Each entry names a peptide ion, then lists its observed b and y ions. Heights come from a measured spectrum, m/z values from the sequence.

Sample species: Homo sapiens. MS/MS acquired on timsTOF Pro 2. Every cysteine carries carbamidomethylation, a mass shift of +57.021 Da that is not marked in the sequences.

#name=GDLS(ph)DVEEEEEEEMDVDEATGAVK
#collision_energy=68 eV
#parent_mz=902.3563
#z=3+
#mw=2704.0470
peak_mz	Abundance (%)	Annotation
246.1812	100	y(2)
317.2183	25	y(3)
374.2398	60	y(4)
453.1381	60	b(4)
475.2875	71	y(5)
546.3246	73	y(6)
568.1650	32	b(5)
667.2335	27	b(6)
675.3672	83	y(7)
790.3941	87	y(8)
796.2761	35	b(7)
889.4625	90	y(9)
925.3187	36	b(8)
1004.4895	49	y(10)
1054.3612	29	b(9)
1135.5299	76	y(11)
1183.4038	17	b(10)
1210.4646	6	y(21)^2+
1264.5725	53	y(12)
1312.4464	32	b(11)
1393.6151	14	y(13)
1441.4890	34	b(12)
1522.6577	14	y(14)
1570.5316	13	b(13)
1816.5990	27	b(15)
1909.7855	26	y(17)

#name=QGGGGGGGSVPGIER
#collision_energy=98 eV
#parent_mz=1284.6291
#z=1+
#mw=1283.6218
peak_mz	Abundance (%)	Annotation
300.1302	45	b(4)
304.1616	51	y(2)
357.1517	44	b(5)
417.2456	36	y(3)
528.2161	23	b(8)
571.3198	100	y(5)
615.2481	44	b(9)
670.3882	24	y(6)
714.3165	21	b(10)
811.3693	30	b(11)
814.4418	42	y(8)
871.4632	28	y(9)
928.4847	33	y(10)
985.5062	19	y(11)
1099.5491	20	y(13)
1110.5175	17	b(14)

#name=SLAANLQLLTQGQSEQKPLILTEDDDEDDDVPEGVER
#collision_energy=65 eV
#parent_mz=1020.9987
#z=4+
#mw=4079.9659
peak_mz	Abundance (%)	Annotation
201.1234	16	b(2)
272.1605	17	b(3)
304.1616	21	y(2)
343.1976	16	b(4)
343.6770	29	y(6)^2+
403.2299	15	y(3)
457.2405	23	b(5)
460.2514	47	y(4)
570.3246	12	b(6)
589.2940	22	y(5)
686.3468	100	y(6)
698.3832	12	b(7)
785.4152	20	y(7)
811.4672	15	b(8)
900.4421	12	y(8)
905.9865	14	b(17)^2+
917.8585	16	y(16)^2+
924.5513	13	b(9)
954.5129	12	b(18)^2+
974.4005	19	y(17)^2+
1011.0549	13	b(19)^2+
1015.4691	21	y(9)
1025.5990	9	b(10)
1067.5969	3	b(20)^2+
1124.1390	13	b(21)^2+
1130.4960	12	y(10)
1153.6576	11	b(11)
1174.6628	15	b(22)^2+
1210.6790	5	b(12)
1259.5386	11	y(11)
1338.7375	6	b(13)
1374.5656	4	y(12)
1489.5925	5	y(13)
1554.8123	9	b(15)
1604.6194	8	y(14)
1648.7863	18	b(30)^2+
1733.6620	4	y(15)
1810.9657	11	b(17)
1834.7097	7	y(16)
1839.8789	6	b(34)^2+
1947.7938	15	y(17)

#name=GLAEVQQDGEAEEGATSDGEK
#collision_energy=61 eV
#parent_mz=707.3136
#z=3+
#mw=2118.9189
peak_mz	Abundance (%)	Annotation
242.1499	35	b(3)
276.1554	16	y(2)
333.1768	62	y(3)
354.1639	3	y(7)^2+
371.1925	31	b(4)
448.2038	49	y(4)
470.2609	36	b(5)
535.2358	21	y(5)
598.3195	25	b(6)
636.2835	80	y(6)
640.2679	19	y(13)^2+
707.3206	19	y(7)
726.3781	25	b(7)
764.3421	100	y(8)
841.4050	12	b(8)
875.3741	17	y(17)^2+
893.3847	19	y(9)
898.4265	14	b(9)
939.8954	7	y(18)^2+
1022.4272	23	y(10)
1027.4691	3	b(10)
1093.4644	13	y(11)
1098.5062	14	b(11)
1227.5488	3	b(12)
1279.5284	17	y(13)
1356.5914	17	b(13)
1394.5554	11	y(14)
1749.7410	3	y(17)

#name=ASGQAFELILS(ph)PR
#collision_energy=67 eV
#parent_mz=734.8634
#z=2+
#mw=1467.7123
peak_mz	Abundance (%)	Annotation
175.1190	13	y(1)
272.1717	100	y(2)
344.1565	35	b(4)
415.1936	17	b(5)
439.1701	21	y(3)
552.2542	11	y(4)
562.2620	9	b(6)
665.3382	11	y(5)
691.3046	13	b(7)
778.4222	17	y(6)
804.3887	6	b(8)
907.4648	9	y(7)
1030.5568	2	b(10)
1054.5333	11	y(8)
1125.5704	5	y(9)
1253.6289	1	y(10)

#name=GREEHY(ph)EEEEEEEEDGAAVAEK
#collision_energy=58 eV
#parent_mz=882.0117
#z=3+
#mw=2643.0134
peak_mz	Abundance (%)	Annotation
214.1299	26	b(2)
276.1554	37	y(2)
305.1406	62	b(5)^2+
343.1725	38	b(3)
347.1925	22	y(3)
445.2167	33	y(9)^2+
446.2609	100	y(4)
472.2150	34	b(4)
517.2980	45	y(5)
588.3351	29	y(6)
609.2739	95	b(5)
645.3566	52	y(7)
760.3835	34	y(8)
852.3036	7	b(6)
889.4261	33	y(9)
1018.4688	17	y(10)
1147.5114	24	y(11)
1276.5540	16	y(12)
1405.5966	22	y(13)
1663.6818	23	y(15)
1792.7242	6	y(16)

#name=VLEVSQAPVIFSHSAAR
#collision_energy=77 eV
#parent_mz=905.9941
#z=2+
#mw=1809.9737
peak_mz	Abundance (%)	Annotation
175.1190	17	y(1)
213.1598	29	b(2)
246.1561	14	y(2)
317.1932	13	y(3)
342.2024	31	b(3)
404.2252	18	y(4)
441.2708	34	b(4)
528.3028	19	b(5)
541.2841	25	y(5)
628.3162	15	y(6)
656.3614	13	b(6)
727.3985	14	b(7)
775.3846	6	y(7)
824.4512	16	b(8)
888.4686	30	y(8)
987.5370	14	y(9)
1084.5898	100	y(10)
1155.6270	24	y(11)
1283.6855	21	y(12)
1370.7175	28	y(13)
1469.7859	7	y(14)
1598.8285	2	y(15)

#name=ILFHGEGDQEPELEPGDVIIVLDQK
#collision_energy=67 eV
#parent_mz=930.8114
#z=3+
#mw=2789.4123
peak_mz	Abundance (%)	Annotation
227.1754	49	b(2)
275.1714	43	y(2)
390.1983	55	y(3)
499.2405	38	b(9)^2+
503.2824	41	y(4)
511.3027	22	b(4)
563.7618	36	b(10)^2+
568.3242	100	b(5)
598.8479	42	y(11)^2+
602.3508	36	y(5)
612.2882	46	b(11)^2+
676.8095	26	b(12)^2+
697.3668	26	b(6)
715.4349	27	y(6)
733.3515	38	b(13)^2+
754.3882	18	b(7)
828.5189	24	y(7)
832.9589	23	y(15)^2+
869.4152	28	b(8)
927.5873	21	y(8)
997.4738	33	b(9)
1042.6143	25	y(9)
1099.6357	5	y(10)
1126.5164	56	b(10)
1196.6885	31	y(11)
1325.7311	27	y(12)
1352.6117	52	b(12)
1438.8152	22	y(13)
1465.6958	12	b(13)
1567.8578	34	y(14)
1594.7384	14	b(14)

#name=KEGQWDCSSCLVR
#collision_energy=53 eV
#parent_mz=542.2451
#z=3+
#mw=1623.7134
peak_mz	Abundance (%)	Annotation
175.1190	95	y(1)
258.1448	33	b(2)
315.1557	78	b(5)^2+
315.1663	43	b(3)
387.2714	63	y(3)
547.3021	56	y(4)
629.3042	22	b(5)
634.3341	70	y(5)
721.3661	70	y(6)
744.3311	100	b(6)
881.3968	11	y(7)
904.3618	53	b(7)
996.4237	19	y(8)

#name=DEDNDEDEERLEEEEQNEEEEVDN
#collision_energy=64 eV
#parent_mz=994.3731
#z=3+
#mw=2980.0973
peak_mz	Abundance (%)	Annotation
245.0768	79	b(2)
248.0877	94	y(2)
347.1561	64	y(3)
360.1038	94	b(3)
589.1736	29	b(5)
605.2413	64	y(5)
624.2184	100	b(10)^2+
734.2839	72	y(6)
863.3265	60	y(7)
962.2858	55	b(8)
1002.8749	55	b(16)^2+
1059.8964	64	b(17)^2+
1091.3284	29	b(9)
1105.4280	28	y(9)
1124.4176	69	b(18)^2+
1188.9390	47	b(19)^2+
1234.4706	11	y(10)
1247.4294	53	b(10)
1253.4602	52	b(20)^2+
1254.4862	57	y(20)^2+
1317.9816	37	b(21)^2+
1360.5135	28	b(11)
1367.5157	64	b(22)^2+
1425.0292	38	b(23)^2+
1489.5562	11	b(12)
1492.5558	31	y(12)

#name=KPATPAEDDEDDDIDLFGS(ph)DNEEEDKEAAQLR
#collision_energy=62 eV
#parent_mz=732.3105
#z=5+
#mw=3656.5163
peak_mz	Abundance (%)	Annotation
175.1190	49	y(1)
226.1550	74	b(2)
288.2030	37	y(2)
297.1921	51	b(3)
398.2398	100	b(4)
408.2403	71	y(7)^2+
416.2616	93	y(3)
487.2987	52	y(4)
495.2926	40	b(5)
530.2751	16	y(9)^2+
558.3358	95	y(5)
566.3297	59	b(6)
594.7964	74	y(10)^2+
642.7650	89	b(12)^2+
659.3177	21	y(11)^2+
687.3784	66	y(6)
695.3723	71	b(7)
700.2784	18	b(13)^2+
716.3392	54	y(12)^2+
773.8526	53	y(13)^2+
810.3992	17	b(8)
814.3339	52	b(15)^2+
815.4734	98	y(7)
925.4261	57	b(9)
930.5003	39	y(8)
959.3967	44	y(16)^2+
1015.9388	44	y(17)^2+
1054.4688	32	b(10)
1059.5430	17	y(9)
1169.4957	19	b(11)
1188.5854	40	y(10)
1284.5226	60	b(12)
1317.6281	35	y(11)
1399.5496	66	b(13)
1431.6710	21	y(12)
1627.6605	21	b(15)

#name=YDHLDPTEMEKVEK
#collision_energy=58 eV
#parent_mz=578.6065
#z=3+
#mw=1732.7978
peak_mz	Abundance (%)	Annotation
252.1630	49	y(4)^2+
265.1239	35	b(4)^2+
276.1554	31	y(2)
279.0975	41	b(2)
375.2238	43	y(3)
416.1565	91	b(3)
529.2405	19	b(4)
632.3614	36	y(5)
644.2675	100	b(5)
680.2979	29	b(11)^2+
741.3203	24	b(6)
763.4019	28	y(6)
842.3679	21	b(7)
892.4445	28	y(7)
971.4105	22	b(8)
993.4921	12	y(8)
1090.5449	18	y(9)
1231.4935	21	b(10)